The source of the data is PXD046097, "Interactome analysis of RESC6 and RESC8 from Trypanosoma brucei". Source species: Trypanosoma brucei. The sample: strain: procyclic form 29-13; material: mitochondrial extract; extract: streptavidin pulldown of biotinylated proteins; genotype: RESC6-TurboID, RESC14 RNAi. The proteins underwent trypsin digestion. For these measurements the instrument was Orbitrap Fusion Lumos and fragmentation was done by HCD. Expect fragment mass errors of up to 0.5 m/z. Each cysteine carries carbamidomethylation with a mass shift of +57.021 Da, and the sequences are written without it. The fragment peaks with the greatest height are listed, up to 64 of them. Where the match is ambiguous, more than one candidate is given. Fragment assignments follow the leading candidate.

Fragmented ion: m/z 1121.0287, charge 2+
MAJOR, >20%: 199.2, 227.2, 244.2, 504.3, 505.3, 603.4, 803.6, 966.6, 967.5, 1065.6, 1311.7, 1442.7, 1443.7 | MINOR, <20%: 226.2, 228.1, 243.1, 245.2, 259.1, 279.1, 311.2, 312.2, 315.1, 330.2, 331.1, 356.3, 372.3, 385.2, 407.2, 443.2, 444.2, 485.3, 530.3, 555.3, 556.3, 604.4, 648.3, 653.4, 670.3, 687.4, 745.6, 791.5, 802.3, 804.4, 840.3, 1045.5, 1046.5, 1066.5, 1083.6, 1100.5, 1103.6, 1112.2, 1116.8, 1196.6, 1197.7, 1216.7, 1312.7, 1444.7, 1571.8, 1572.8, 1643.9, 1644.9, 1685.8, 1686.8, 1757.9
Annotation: 244.2: y(2)+ +PK, 407.2: y(3)+ +Y, 504.3: y(4)+ +P, 603.4: y(5)+ +V, 803.6: y(7)+ +AE, 966.6: y(8)+ +Y, 1065.6: y(9)+ +V, 1196.6: y(10)+ +M, 1311.7: y(11)+ +D, 1442.7: y(12)+ +M, 1571.8: y(13)+ +E, 1685.8: y(14)+ +N, 227.2: b(2)+ +LL, 356.3: b(3)+ +E, 485.3: b(4)+ +E, 556.3: b(5)+ +A, 670.3: b(6)+ +N, 1045.5: b(9)+ +EMD, 226.2: y(2)-H2O+, 653.4: b(6)-NH3+, 199.2: a(2)+, 1112.2: precursor-H2O++, 505.3: y(4)+ 13C, 604.4: y(5)+ 13C, 804.4: y(7)+ 13C, 967.5: y(8)+ 13C, 1046.5: b(9)+ 13C, 1066.5: y(9)+ 13C, 1197.7: y(10)+ 13C, 1312.7: y(11)+ 13C, 1443.7: y(12)+ 13C, 1572.8: y(13)+ 13C, 1686.8: y(14)+ 13C
Best candidate: LLEEANEMDMVYAEVPYPK
ID confidence: 99%
PTMs: none
Chemical formula: C100H153N21O33S2
Monoisotopic mass: 2240.0381 Da
Mass error: +2.1 ppm
Share of listed intensity explained: 70%
Cleavages seen: 15 of 18
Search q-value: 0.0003
Measured neutral mass: 2240.043 Da